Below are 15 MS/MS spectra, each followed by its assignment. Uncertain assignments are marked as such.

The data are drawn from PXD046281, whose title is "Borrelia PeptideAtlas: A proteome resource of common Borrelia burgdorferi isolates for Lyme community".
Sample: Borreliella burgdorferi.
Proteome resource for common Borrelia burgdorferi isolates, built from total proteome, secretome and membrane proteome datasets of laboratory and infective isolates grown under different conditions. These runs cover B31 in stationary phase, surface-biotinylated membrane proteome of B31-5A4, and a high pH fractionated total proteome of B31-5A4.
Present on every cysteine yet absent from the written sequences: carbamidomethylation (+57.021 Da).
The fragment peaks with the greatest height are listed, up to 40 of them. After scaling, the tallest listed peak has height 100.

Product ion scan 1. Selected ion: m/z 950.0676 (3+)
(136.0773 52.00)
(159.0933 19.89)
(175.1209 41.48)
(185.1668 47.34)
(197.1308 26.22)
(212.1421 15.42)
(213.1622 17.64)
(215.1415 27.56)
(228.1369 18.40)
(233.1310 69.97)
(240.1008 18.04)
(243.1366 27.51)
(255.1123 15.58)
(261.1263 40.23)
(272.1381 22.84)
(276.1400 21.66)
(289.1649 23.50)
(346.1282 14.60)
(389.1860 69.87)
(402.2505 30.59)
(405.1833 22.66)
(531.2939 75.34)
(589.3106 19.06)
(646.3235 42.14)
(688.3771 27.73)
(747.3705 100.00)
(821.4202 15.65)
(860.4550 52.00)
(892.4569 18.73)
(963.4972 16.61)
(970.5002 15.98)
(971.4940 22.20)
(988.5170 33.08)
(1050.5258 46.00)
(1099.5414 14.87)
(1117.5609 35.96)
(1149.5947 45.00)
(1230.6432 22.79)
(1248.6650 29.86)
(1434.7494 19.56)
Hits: no confident match

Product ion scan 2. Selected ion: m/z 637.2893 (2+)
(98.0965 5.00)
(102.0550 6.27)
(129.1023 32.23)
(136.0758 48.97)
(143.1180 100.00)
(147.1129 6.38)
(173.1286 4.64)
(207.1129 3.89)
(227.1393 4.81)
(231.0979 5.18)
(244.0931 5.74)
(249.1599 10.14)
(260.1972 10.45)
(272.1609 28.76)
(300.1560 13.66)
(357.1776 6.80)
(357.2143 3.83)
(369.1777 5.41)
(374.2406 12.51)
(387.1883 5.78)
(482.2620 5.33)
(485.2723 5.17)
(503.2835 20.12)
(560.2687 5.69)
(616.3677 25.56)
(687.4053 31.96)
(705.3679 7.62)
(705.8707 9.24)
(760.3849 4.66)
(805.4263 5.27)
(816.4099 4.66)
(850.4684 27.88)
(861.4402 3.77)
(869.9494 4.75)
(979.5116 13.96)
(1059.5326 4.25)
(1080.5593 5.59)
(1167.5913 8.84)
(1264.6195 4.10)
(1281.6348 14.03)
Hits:
1) (ac)-T(ph)ATFN(deam)LENIK: fair
2) (ac)-TAT(ph)FN(deam)LENIK: speculative
Peak identities, taking the likeliest candidate: immonium E (102.0550) | y1-H2O (129.1023) | y1 (147.1129) | y2 (260.1972) | y3-NH3 (357.2143) | y3 (374.2406) | y4-H2O (485.2723) | y4 (503.2835) | y5 (616.3677) | y7-NH3 (861.4402) | y8 (979.5116)

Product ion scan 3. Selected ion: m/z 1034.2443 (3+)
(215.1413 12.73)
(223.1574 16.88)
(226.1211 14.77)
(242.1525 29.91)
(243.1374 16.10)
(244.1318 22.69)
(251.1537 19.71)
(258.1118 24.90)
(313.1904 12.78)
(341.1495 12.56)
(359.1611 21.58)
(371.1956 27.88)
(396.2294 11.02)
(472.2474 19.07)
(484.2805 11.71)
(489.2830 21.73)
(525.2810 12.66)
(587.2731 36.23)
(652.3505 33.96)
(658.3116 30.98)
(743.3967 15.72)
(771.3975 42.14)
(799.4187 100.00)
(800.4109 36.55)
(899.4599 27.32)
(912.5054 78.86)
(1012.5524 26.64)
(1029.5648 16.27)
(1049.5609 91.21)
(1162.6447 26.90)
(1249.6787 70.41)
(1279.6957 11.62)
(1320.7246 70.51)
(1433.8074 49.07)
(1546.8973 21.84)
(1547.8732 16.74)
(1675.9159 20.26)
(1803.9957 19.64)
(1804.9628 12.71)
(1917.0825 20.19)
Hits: unassigned

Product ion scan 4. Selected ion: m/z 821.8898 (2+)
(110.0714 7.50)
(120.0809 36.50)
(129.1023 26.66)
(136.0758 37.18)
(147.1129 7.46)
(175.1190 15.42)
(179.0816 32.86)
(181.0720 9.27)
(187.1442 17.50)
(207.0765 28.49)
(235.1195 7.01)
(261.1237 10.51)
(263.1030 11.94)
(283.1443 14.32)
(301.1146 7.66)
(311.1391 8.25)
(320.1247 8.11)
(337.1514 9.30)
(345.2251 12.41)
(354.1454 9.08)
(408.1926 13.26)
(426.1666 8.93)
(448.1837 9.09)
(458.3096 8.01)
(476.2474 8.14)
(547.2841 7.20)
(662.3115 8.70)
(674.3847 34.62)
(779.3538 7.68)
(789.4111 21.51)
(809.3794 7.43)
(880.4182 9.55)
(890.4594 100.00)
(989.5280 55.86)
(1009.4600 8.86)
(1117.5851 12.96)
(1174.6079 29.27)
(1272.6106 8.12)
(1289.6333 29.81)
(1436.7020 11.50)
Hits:
1) (ac)-YFDGQVTDSELGIR picked at isotope +1: firm
Share of listed intensity explained: 63%
Bond coverage: 11 of 13
Peak identities: immonium F (120.0809) | immonium Y (136.0758) | y1 (175.1190) | FD internal (263.1030) | DGQ internal (301.1146) | FDG internal (320.1247) | y3 (345.2251) | FDGQ internal (448.1837) | y4 (458.3096) | y6 (674.3847) | y7 (789.4111) | y8 (890.4594) | y9 (989.5280) | y10 (1117.5851) | y11 (1174.6079) | y12-NH3 (1272.6106) | y12 (1289.6333) | y13 (1436.7020)

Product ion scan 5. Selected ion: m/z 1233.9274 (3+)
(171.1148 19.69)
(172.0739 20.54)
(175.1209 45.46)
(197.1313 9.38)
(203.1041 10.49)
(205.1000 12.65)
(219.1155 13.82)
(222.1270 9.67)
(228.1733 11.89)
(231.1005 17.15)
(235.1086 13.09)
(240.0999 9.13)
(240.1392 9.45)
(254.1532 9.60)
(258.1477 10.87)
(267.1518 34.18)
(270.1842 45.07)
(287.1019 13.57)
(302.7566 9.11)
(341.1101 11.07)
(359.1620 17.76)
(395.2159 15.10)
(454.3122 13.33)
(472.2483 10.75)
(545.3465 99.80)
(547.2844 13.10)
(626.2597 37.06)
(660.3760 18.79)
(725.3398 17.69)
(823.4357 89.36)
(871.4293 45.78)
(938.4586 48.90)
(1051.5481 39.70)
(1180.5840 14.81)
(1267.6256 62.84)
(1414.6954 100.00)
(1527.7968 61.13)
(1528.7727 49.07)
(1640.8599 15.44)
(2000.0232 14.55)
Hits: not identified

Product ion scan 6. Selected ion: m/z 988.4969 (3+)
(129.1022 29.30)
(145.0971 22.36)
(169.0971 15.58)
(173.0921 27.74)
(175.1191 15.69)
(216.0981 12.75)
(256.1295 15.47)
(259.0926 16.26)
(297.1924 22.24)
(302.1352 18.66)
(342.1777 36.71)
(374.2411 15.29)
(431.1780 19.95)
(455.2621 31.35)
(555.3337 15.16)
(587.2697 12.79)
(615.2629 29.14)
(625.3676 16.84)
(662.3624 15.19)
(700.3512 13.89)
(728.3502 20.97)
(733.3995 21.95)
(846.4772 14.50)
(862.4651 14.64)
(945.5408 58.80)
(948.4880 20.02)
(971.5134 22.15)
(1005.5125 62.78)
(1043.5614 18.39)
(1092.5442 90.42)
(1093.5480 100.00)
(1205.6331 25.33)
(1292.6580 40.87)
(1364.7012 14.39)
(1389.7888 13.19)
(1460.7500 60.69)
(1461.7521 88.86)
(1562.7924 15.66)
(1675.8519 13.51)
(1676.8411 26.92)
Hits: no confident match

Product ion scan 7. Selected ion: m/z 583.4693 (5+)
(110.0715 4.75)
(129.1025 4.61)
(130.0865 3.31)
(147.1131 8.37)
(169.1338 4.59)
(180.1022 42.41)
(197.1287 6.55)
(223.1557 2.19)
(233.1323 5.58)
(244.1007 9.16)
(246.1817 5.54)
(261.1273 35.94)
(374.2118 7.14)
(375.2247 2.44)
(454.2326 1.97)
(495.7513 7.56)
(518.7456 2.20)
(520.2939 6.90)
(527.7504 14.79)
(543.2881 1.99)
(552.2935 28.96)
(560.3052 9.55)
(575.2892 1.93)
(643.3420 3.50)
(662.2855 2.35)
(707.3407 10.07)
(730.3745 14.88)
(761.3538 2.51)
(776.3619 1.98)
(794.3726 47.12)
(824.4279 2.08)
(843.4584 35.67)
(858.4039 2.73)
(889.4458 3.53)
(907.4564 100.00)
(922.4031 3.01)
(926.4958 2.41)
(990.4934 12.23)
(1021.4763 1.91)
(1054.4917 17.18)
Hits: not identified

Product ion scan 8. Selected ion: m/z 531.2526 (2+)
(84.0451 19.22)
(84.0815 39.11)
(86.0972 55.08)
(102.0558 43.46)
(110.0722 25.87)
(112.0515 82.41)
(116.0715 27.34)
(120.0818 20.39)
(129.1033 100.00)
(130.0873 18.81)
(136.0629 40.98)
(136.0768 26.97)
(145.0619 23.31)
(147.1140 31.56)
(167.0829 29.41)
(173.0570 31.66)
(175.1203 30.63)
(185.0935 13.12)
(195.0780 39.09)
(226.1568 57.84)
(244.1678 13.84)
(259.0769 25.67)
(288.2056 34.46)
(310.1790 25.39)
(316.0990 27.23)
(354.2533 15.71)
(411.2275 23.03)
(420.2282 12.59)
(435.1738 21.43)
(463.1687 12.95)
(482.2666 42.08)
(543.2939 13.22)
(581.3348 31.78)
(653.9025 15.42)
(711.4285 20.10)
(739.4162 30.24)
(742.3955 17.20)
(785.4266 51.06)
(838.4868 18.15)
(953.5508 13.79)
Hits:
1) EM(ox)GFVATYK: firm
Precursor error: +0.7 ppm
Share of listed intensity explained: 44%
Bond coverage: 6 of 8
Peak identities: immonium E-H2O (84.0451) | immonium K-NH3 (84.0815) | a1 (102.0558) | immonium F (120.0818) | y1-H2O (129.1033) | y1-NH3 (130.0873) | immonium Y (136.0768) | y1 (147.1140) | b2-H2O (259.0769) | y2 (310.1790) | b3-H2O (316.0990) | y3 (411.2275) | b4-H2O (463.1687) | y4 (482.2666) | y5 (581.3348) | y7 (785.4266)

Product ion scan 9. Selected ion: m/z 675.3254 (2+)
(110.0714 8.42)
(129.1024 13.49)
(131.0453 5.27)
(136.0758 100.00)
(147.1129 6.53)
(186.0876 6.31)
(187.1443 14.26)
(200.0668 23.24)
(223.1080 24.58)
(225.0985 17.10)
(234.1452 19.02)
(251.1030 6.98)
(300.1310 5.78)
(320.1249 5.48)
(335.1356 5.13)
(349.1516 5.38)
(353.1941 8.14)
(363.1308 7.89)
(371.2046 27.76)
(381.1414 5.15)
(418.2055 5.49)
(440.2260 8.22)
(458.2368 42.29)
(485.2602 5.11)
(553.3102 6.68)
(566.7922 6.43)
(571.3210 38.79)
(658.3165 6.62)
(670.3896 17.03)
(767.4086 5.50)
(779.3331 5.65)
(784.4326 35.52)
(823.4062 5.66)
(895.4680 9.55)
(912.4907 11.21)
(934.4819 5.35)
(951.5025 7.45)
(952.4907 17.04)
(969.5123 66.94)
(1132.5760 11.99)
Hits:
1) (ac)-SSYGQNVLSHSK picked at isotope +1: good
Share of listed intensity explained: 85%
Bond coverage: 10 of 11
Peak identities: immonium H (110.0714) | y1-H2O (129.1024) | immonium Y (136.0758) | y1 (147.1129) | GQ internal (186.0876) | SY-CO internal (223.1080) | SH internal (225.0985) | y2 (234.1452) | SY internal (251.1030) | GQN internal (300.1310) | YGQ internal (349.1516) | y3-H2O (353.1941) | y3 (371.2046) | y4-H2O (440.2260) | y4 (458.2368) | y9++ (485.2602) | y5-H2O (553.3102) | y10++ (566.7922) | y5 (571.3210) | y6 (670.3896) | y7-NH3 (767.4086) | y7 (784.4326) | y8-NH3 (895.4680) | y8 (912.4907) | y9-H2O (951.5025) | y9-NH3 (952.4907) | y9 (969.5123) | y10 (1132.5760)

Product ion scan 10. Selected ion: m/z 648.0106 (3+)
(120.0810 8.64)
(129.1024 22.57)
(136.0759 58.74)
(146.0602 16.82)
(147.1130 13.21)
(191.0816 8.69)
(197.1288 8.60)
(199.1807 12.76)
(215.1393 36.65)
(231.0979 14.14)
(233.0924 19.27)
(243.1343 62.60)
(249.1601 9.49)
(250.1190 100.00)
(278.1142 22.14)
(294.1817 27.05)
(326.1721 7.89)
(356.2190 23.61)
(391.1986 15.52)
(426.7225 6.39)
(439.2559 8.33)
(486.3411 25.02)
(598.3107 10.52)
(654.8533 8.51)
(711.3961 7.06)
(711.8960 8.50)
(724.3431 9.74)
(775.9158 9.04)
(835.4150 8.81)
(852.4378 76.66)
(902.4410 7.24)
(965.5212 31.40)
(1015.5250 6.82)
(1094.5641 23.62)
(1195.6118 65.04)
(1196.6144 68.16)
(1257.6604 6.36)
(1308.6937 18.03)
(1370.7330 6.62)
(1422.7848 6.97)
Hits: unassigned

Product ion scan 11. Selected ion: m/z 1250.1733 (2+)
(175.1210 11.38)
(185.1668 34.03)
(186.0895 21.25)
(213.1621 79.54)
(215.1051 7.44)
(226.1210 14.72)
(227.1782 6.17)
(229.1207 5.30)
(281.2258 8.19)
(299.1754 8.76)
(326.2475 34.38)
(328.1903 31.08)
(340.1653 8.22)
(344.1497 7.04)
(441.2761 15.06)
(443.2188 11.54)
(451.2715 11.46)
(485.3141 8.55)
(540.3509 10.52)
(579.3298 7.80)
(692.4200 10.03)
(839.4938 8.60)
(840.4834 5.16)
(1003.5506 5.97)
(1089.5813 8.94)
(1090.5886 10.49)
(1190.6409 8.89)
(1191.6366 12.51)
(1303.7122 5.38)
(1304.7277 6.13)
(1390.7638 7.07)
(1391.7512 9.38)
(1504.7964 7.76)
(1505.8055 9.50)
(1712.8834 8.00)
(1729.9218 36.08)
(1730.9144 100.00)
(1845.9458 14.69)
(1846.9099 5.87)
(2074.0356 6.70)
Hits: no confident match

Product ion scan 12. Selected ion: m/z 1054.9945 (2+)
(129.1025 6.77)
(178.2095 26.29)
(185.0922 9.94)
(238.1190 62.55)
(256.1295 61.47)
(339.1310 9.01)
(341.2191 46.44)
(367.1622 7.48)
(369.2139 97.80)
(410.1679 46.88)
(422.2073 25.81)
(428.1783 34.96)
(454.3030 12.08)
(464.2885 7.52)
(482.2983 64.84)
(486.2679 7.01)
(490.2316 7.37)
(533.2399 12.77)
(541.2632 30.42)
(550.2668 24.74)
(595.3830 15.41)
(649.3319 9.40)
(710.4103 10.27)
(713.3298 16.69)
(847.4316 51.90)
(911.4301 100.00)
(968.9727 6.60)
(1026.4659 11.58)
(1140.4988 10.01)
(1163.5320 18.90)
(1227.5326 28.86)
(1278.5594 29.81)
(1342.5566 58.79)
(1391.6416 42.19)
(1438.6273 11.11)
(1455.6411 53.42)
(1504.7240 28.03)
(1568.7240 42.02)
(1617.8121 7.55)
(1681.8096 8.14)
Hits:
1) (ac)-EPSAIIIDSNDPTYQM(ox)QK picked at isotope +1: firm
Share of listed intensity explained: 82%
Bond coverage: 12 of 17
Peak identities: y1-H2O (129.1025) | PSA-H2O internal (238.1190) | PSA internal (256.1295) | PSAI internal (369.2139) | y3 (422.2073) | NDPT internal (428.1783) | PSAII internal (482.2983) | y4-CH4SO (486.2679) | PTYQ internal (490.2316) | y4-NH3 (533.2399) | y4 (550.2668) | PSAIII internal (595.3830) | y5-CH4SO (649.3319) | y5 (713.3298) | y7-CH4SO (847.4316) | y7 (911.4301) | y17++ (968.9727) | y8 (1026.4659) | y9 (1140.4988) | y10-CH4SO (1163.5320) | y10 (1227.5326) | y11-CH4SO (1278.5594) | y11 (1342.5566) | y12-CH4SO (1391.6416) | y12-NH3 (1438.6273) | y12 (1455.6411) | y13-CH4SO (1504.7240) | y13 (1568.7240) | y14-CH4SO (1617.8121) | y14 (1681.8096)

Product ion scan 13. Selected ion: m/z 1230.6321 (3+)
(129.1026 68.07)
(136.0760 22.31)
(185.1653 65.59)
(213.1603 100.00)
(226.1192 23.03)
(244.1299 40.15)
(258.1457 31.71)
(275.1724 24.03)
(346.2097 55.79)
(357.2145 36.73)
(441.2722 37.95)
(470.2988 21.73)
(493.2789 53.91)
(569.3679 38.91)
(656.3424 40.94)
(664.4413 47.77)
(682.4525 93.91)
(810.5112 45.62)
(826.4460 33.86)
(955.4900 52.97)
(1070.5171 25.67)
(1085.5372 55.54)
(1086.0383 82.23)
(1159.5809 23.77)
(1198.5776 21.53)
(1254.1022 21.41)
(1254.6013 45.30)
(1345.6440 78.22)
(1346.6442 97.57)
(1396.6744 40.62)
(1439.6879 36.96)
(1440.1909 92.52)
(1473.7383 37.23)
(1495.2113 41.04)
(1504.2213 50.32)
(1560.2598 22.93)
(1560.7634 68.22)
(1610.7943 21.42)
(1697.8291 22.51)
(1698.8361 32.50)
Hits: none found

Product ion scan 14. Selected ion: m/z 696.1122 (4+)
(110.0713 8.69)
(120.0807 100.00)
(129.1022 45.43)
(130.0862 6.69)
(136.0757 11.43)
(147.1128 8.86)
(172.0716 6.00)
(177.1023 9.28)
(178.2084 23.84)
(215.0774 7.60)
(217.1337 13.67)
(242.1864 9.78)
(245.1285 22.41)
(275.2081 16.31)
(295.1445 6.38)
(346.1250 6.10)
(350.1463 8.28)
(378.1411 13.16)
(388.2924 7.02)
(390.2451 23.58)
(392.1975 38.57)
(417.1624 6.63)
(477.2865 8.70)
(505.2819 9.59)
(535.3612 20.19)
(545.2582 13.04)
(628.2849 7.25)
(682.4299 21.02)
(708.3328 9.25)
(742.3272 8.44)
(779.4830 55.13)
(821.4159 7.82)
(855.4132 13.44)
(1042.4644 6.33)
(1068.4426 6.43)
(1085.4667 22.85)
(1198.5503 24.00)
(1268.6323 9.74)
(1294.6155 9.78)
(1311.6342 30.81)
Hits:
1) (ac)-GN(deam)YIHNIDDIIKTDEAFPFFIKK: firm
Precursor error: +4.9 ppm
Share of listed intensity explained: 85%
Bond coverage: 13 of 22
Peak identities: immonium H (110.0713) | immonium F (120.0807) | y1-H2O (129.1022) | y1-NH3 (130.0862) | immonium Y (136.0757) | y1 (147.1128) | FP-CO internal (217.1337) | IK internal (242.1864) | FP internal (245.1285) | y2 (275.2081) | FF internal (295.1445) | TDE internal (346.1250) | a3 (350.1463) | b3 (378.1411) | y3 (388.2924) | y6++ (390.2451) | FPF internal (392.1975) | TDEA internal (417.1624) | PFFI internal (505.2819) | y4 (535.3612) | b5 (628.2849) | y5 (682.4299) | b6 (742.3272) | y6 (779.4830) | b7 (855.4132) | b9-NH3 (1068.4426) | b9 (1085.4667) | b10 (1198.5503) | b11-NH3 (1294.6155) | b11 (1311.6342)

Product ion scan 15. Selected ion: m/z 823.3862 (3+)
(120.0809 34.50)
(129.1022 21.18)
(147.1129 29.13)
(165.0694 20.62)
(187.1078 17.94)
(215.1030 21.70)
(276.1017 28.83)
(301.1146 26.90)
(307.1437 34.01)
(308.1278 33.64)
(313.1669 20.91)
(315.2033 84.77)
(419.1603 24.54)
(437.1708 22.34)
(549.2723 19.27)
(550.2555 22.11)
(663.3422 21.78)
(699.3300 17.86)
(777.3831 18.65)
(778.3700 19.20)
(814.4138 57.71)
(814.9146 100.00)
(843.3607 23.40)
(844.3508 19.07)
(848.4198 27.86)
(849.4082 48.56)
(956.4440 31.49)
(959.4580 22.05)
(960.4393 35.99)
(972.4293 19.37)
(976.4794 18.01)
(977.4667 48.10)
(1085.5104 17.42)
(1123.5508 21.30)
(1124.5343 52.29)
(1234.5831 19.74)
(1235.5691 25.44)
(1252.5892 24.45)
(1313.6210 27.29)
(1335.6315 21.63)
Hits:
1) VDGGASQNNLLM(ox)QFQ(deam)ADLLECK: good
2) VDGGASQNNLLM(ox)Q(deam)FQADLLECK: speculative
Precursor error: +0.3 ppm
Share of listed intensity explained: 52%
Bond coverage: 11 of 21
Peak identities, taking the likeliest candidate: immonium F (120.0809) | y1-H2O (129.1022) | y1 (147.1129) | a2 (187.1078) | b2 (215.1030) | M(ox)Q internal (276.1017) | DGGA internal (301.1146) | y2 (307.1437) | y3-NH3 (419.1603) | y4 (549.2723) | y6 (777.3831) | b9 (843.3607) | b9 13C (844.3508) | y7 (848.4198) | b10 (956.4440) | y8-H2O (959.4580) | y8-NH3 (960.4393) | y8 (977.4667) | y9 (1124.5343) | y10-H2O (1234.5831) | y10-NH3 (1235.5691) | y10 (1252.5892) | y11-CH4SO (1335.6315)